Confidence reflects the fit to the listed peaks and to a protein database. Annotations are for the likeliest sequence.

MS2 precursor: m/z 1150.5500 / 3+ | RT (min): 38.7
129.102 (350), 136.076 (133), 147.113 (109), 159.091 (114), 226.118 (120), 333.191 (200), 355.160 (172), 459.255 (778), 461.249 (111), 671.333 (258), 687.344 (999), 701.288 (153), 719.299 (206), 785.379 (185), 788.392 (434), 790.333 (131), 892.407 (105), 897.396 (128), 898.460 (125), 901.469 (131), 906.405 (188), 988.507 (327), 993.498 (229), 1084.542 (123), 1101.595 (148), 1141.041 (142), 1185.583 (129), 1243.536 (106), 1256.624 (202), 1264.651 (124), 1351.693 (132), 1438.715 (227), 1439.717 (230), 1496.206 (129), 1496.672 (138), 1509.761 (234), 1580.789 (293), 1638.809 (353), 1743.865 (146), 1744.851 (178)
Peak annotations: {"147.113": "y1 +K", "459.255": "y4 +PSQ", "671.333": "y6 +PD", "785.379": "y7 +N", "898.460": "y8 +L", "1084.542": "y9 +W", "1185.583": "y10 +T", "1256.624": "y11 +A", "1638.809": "y15", "1243.536": "b12", "906.405": "b16++", "129.102": "y1-H2O", "897.396": "b16-H2O++", "136.076": "imm. Y", "159.091": "imm. W"}
Assignment: (-17.03)-QADSGSSEEKQLYNKYPDAVATWLNPDPSQK (prob. 0.90)
Precursor error: +6.4 ppm
Share of listed intensity explained: 38%
Backbone bonds with an ion: 10 of 30
From protein: Osteopontin (SPP1, P10451)
Protein's organism: Homo sapiens
Order not shown by the fragments: Q1-L12, Y13-Y16, P17-V20, P26-D27, P28-Q30

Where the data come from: This sample is of Homo sapiens origin. The study characterises the normal human urinary proteome and endogenous peptidome as a reference for biomarker discovery. Urine from six healthy individuals was separated by ultrafiltration into a protein fraction and an endogenous peptide fraction, which were each fractionated and analysed by LC-MS/MS in duplicate injections. Sample details: material: urine; clinical group: healthy; extract: protein fraction (ultrafiltration retentate, digested); fraction: fraction 6; method: LC-MS/MS, Q Exactive. Fragmentation technique: HCD.